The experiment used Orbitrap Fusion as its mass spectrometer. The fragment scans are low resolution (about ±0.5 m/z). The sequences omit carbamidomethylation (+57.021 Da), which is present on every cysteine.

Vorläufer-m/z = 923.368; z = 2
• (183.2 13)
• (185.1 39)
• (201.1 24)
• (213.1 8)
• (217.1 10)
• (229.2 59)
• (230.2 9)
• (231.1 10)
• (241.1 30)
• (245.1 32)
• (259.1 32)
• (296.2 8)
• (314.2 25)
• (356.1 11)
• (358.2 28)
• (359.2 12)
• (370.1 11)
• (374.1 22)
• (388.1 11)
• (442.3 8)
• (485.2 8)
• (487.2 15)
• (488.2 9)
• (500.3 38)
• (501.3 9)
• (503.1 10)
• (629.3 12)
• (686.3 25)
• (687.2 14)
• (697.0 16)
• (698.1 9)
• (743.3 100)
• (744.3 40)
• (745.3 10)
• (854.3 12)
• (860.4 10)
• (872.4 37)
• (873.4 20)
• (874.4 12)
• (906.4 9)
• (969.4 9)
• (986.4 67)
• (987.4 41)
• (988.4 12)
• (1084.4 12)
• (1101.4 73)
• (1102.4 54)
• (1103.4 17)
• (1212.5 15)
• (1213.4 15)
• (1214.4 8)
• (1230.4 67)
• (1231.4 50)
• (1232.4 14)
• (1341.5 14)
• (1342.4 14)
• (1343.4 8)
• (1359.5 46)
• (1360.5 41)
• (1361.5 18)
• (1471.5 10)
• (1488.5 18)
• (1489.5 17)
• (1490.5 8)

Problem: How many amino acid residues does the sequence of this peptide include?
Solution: Length: 15 residues.

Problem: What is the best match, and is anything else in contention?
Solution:
#1 LDEEEEDNEGGEWER[Label:13C(6)15N(4)] [confident]

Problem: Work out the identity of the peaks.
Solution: y1 at 185.1, y2 at 314.2, y3 at 500.3, y4 at 629.3, y5 at 686.3, y6 at 743.3, y7 at 872.4, y8 at 986.4, y9 at 1101.4, y10 at 1230.4, y11 at 1359.5, y12 at 1488.5, b2 at 229.2, b3 at 358.2, b4 at 487.2, b7 at 860.4, b9 at 1103.4, y2-H2O at 296.2, y7-H2O at 854.3, y8-NH3 at 969.4, y9-NH3 at 1084.4, y10-H2O at 1212.5, y10-NH3 at 1213.4, y11-H2O at 1341.5, a2 at 201.1, y3 isotope at 501.3, y5 isotope at 687.2, y6 isotope at 744.3, y7 isotope at 873.4, y8 isotope at 987.4, y9 isotope at 1102.4, y10-NH3 isotope at 1214.4, y10 isotope at 1231.4, y11 isotope at 1360.5, y12 isotope at 1489.5

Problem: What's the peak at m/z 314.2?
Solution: The ion y2 gives the peak at m/z 314.2; it corresponds to the last 2 residues (ER), charge 1+.

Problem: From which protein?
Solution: Eukaryotic translation initiation factor 3 subunit C (EIF3C, Q99613), residues 289 to 303.

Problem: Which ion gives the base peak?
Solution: Ion y6 is the peak at m/z 743.3: the last 6 residues (GGEWER), charge 1+.